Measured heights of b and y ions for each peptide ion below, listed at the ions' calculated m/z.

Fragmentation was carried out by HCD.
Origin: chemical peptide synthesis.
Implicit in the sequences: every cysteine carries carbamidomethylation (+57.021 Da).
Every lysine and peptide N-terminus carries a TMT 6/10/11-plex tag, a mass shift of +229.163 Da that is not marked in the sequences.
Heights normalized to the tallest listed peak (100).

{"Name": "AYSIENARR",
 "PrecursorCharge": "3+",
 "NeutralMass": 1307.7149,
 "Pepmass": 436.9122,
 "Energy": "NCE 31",
 "productMz": [175.119,201.632,258.654,301.207,323.175,331.220,379.717,402.257,423.233,464.271,504.765,516.300,551.303,567.809,645.343,664.387,758.427,793.429,845.459,907.472,978.509],
 "relInt": [60,6,62,13,7,3,5,5,8,29,16,13,100,33,10,36,2,25,3,5,4],
 "annotation": ["y1","y3²⁺","y4²⁺","b1","y5²⁺","y2","y6²⁺","y3","y7²⁺","b2","y8²⁺","y4","b3","b8²⁺","y5","b4","y6","b5","y7","b6","b7"]}

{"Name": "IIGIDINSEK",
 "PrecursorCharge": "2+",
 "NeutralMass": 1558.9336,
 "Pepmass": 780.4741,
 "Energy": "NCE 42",
 "productMz": [343.254,376.276,456.338,505.318,513.360,592.350,626.444,706.393,741.471,819.477,854.555,934.504,968.598,1047.588,1055.630,1104.610,1184.672,1217.694],
 "relInt": [100,43,32,14,45,22,12,22,59,22,7,12,5,3,2,10,2,8],
 "annotation": ["b1","y1","b2","y2","b3","y3","b4","y4","b5","y5","b6","y6","b7","y7","b8","y8","b9","y9"]}

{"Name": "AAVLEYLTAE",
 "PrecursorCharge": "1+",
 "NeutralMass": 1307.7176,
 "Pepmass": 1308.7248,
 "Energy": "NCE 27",
 "productMz": [301.207,372.244,471.313,584.397,713.440,876.503,989.587,1090.635,1161.672],
 "relInt": [4,7,21,24,59,74,100,69,29],
 "annotation": ["b1","b2","b3","b4","b5","b6","b7","b8","b9"]}

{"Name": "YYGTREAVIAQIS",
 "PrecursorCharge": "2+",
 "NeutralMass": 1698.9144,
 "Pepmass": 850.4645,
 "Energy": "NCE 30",
 "productMz": [106.050,219.134,347.193,393.234,418.230,500.258,535.777,556.297,585.311,641.853,677.372,741.401,797.943,1144.632,1169.615,1282.699,1307.695,1353.736,1481.795],
 "relInt": [2,5,2,7,2,2,2,3,8,15,17,100,40,2,3,5,4,4,3],
 "annotation": ["y1","y2","y3","b1","y4","b6²⁺","b7²⁺","b2","b8²⁺","b9²⁺","b10²⁺","b11²⁺","b12²⁺","y11","b8","b9","y12","b10","b11"]}

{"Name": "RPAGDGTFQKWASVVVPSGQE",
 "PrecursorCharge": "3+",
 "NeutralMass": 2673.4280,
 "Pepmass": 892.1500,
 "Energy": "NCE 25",
 "productMz": [363.708,517.225,616.294,887.494,980.544,1030.078,1079.612],
 "relInt": [17,89,11,11,11,33,100],
 "annotation": ["b5²⁺","y5","y6","b12²⁺","b14²⁺","b15²⁺","b16²⁺"]}